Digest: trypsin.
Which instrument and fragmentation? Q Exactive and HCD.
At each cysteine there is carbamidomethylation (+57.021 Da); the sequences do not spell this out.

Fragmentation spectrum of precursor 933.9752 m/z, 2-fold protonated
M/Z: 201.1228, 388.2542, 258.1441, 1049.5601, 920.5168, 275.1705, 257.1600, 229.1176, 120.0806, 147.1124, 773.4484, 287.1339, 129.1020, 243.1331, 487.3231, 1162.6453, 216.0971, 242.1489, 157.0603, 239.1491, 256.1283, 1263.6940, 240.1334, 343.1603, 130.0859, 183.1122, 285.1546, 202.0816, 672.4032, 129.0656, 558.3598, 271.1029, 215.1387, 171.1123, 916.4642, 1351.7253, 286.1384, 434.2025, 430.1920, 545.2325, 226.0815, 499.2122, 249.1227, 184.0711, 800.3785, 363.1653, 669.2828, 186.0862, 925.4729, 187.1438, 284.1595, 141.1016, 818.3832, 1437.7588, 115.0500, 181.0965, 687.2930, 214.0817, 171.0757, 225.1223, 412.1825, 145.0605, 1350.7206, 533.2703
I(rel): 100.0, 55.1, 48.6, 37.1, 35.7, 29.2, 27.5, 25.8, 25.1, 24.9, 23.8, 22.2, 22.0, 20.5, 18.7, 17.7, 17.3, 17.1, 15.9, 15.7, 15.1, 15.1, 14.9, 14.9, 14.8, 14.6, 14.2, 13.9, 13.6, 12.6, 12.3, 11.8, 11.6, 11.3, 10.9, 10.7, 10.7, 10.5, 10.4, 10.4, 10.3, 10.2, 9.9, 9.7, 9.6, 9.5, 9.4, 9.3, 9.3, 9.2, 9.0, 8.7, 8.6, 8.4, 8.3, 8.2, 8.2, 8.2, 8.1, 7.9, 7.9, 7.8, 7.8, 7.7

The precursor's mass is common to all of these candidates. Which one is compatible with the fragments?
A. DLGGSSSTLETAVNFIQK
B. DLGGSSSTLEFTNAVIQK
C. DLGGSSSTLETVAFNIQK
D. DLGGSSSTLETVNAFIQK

Answer: B (DLGGSSSTLEFTNAVIQK). b and y ions matched: 14 for A, 18 for B, 14 for C and 14 for D.

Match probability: 0.99
Peak assignments:
115.0500  internal-GG
120.0806  Imm-F
129.1020  y1-H2O
130.0859  y1-NH3
145.0605  internal-GS
147.1124  y1
171.1123  internal-LG
184.0711  internal-GGS-H2O
186.0862  internal-NA
187.1438  internal-TL-CO
201.1228  a2
202.0816  internal-GGS
215.1387  internal-TL
216.0971  internal-TN
225.1223  internal-LE-H2O
229.1176  b2
242.1489  internal-IQ
243.1331  internal-LE
249.1227  internal-FT
257.1600  y2-H2O
258.1441  a3
275.1705  y2
285.1546  internal-NAV
286.1384  b3
287.1339  internal-TNA
343.1603  b4
363.1653  internal-FTN
388.2542  y3
412.1825  b5-H2O
430.1920  b5
434.2025  internal-FTNA
487.3231  y4
499.2122  b6-H2O
558.3598  y5
672.4032  y6
687.2930  b8-H2O
773.4484  y7
800.3785  b9-H2O
818.3832  b9
920.5168  y8
1049.5601  y9
1162.6453  y10
1263.6940  y11
1350.7206  y12
1351.7253  y12 isotope
1437.7588  y13